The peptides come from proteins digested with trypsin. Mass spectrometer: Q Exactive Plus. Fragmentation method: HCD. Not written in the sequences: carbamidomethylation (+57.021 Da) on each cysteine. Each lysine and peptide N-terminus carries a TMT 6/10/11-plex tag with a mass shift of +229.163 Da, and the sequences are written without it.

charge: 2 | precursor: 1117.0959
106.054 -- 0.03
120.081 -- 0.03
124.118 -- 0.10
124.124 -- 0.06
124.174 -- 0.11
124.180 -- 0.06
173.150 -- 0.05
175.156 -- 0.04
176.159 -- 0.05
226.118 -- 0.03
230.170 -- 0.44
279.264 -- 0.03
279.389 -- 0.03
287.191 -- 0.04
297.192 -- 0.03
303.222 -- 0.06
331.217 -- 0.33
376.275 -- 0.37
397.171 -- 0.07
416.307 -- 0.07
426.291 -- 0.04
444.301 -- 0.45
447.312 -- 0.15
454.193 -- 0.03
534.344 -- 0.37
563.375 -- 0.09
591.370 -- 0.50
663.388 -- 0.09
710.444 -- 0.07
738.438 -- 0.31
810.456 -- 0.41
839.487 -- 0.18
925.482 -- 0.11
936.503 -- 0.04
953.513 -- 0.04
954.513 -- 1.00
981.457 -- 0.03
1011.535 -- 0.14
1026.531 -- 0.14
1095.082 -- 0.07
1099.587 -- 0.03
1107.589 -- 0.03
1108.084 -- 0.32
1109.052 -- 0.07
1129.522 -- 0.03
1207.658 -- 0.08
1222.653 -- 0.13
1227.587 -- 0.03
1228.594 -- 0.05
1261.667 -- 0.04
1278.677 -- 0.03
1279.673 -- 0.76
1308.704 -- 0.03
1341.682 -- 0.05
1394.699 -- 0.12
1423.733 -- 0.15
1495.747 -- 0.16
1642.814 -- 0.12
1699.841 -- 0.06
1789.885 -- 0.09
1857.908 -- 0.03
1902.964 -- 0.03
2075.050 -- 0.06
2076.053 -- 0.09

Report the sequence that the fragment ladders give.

The precursor is at m/z 1117.0959, its charge is 2+, and its neutral mass is 2232.177 Da.

y series, read from the C-terminus, beginning at water plus a proton (19.018):
y1 376.275: +357.257 = K(+229.16)
y2 447.312: +71.037 = A
y3 534.344: +87.032 = S
y4 663.388: +129.044 = E
y5 810.456: +147.068 = F
y6 925.482: +115.026 = D
y7 1026.531: +101.049 = T
y9 1222.653: +196.122 = tentatively P + V, order unknown
y10 1279.673: +57.020 = G
y11 1394.699: +115.026 = D
y12 1495.747: +101.048 = T
y13 1642.814: +147.067 = F
y14 1789.885: +147.071 = F
y15 1902.964: +113.079 = L/I
Last y ion to whole peptide (MH+): 330.22 = T with the terminal +229.16

The b ions, taken from the N-terminus, build up from a proton (1.007):
b1 331.217: +330.210 = T with the terminal +229.16
b2 444.301: +113.084 = L/I
b3 591.370: +147.069 = F
b4 738.438: +147.068 = F
b5 839.487: +101.049 = T
b6 954.513: +115.026 = D
b7 1011.535: +57.022 = G
b9 1207.658: +196.123 = tentatively P + V, order unknown
b10 1308.704: +101.046 = T
b11 1423.733: +115.029 = D
b13 1699.841: +276.108 = tentatively E + F, order unknown
b15 1857.908: +158.067 = tentatively A + S, or G + T, order unknown
Remaining mass between the last b ion and MH+ - H2O: 357.27 = K(+229.16)

Result: TLFFTDG(196.123 Da)TDFESAK, incomplete where a mass is shown. Mass does not tell L from I, so L stands for either.

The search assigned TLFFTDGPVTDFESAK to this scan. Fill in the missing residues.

PV accounts for the 196.123 gap (calc. 196.121).
Peptide mass: 2232.172 Da (calculated).

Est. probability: 99%
Ion assignments: 954.513 [b6] | 1279.673 [y10] | 591.370 [b3] | 444.301 [b2] | 230.170 [cleaved tag] | 810.456 [y5] | 376.275 [y1] | 534.344 [y3] | 331.217 [b1] | 1108.084 [prec-H2O++] | 738.438 [b4] | 839.487 [b5] | 1495.747 [y12] | 447.312 [y2] | 1423.733 [b11] | 1026.531 [y7] | 1011.535 [b7] | 1222.653 [y9] | 1642.814 [y13] | 1394.699 [y11] | 925.482 [y6] | 1789.885 [y14] | 563.375 [a3] | 663.388 [y4] | 1207.658 [b9] | 710.444 [a4] | 416.307 [a2] | 1699.841 [b13] | 303.222 [a1] | 936.503 [b6-H2O] | 426.291 [b2-H2O] | 1261.667 [y10-H2O] | 120.081 [F immonium] | 1902.964 [y15] | 1308.704 [b10] | 1107.589 [y8-H2O] | 1857.908 [b15]